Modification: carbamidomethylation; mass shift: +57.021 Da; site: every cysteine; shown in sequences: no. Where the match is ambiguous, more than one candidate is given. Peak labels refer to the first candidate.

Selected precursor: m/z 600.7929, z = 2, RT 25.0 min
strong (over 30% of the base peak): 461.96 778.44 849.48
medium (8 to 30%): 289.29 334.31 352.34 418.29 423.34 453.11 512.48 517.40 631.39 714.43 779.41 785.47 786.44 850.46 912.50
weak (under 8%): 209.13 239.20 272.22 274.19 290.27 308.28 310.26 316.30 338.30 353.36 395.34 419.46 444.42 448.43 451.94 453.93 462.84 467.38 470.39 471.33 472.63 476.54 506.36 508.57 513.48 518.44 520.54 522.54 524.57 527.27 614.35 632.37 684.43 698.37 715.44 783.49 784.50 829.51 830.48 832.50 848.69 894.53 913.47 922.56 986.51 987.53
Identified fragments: y2 +NR at 289.29; y3 +E at 418.29; y4 +V at 517.40; y5 +N at 631.39; y5++ at 316.30; y6 +M(+15.99) at 778.44; y7 +A at 849.48; y8 +H at 986.51; b3 +ITH at 352.34; b4 +A at 423.34; b6 +M(+15.99)N at 684.43; b7 +V at 783.49; b8 +E at 912.50; y2-NH3 at 272.22; y5-NH3 at 614.35; y7-NH3 at 832.50; b3-H2O at 334.31; b8-H2O at 894.53; a4 at 395.34; b3 iso1 at 353.36; y3 iso1 at 419.46; y4 iso1 at 518.44; y5 iso1 at 632.37; y6 iso1 at 779.41; b7 iso1 at 784.50; y7 iso1 at 850.46; b8 iso1 at 913.47; y8 iso1 at 987.53
Candidates: {"ITHAM(+15.99)NVENR": "99%"}
PTMs: oxidation on M5
Elemental formula: C48H81N17O17S
Calculated mass: 1199.5717 Da
Error: -0.4 ppm
Share of listed intensity explained: 49%
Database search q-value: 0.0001
Protein: ABC transporter substrate-binding protein (B9G79_02405, A0A1Z3N540)
Observed mass: 1199.571 Da
Order taken from the database: I1-T2, N9-R10

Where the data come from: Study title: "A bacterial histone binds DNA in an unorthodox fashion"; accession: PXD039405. Conditions of this sample: organism: Bdellovibrio bacteriovorus; material: cells; extract: sucrose gradient top fraction (soluble cytosolic proteins); method: LTQ Orbitrap Velos, CID, 120 min stepped gradient. Digestion enzyme: trypsin. MS2 fragmentation method: CID. Fragment masses are of low resolution, good to about 0.5 m/z.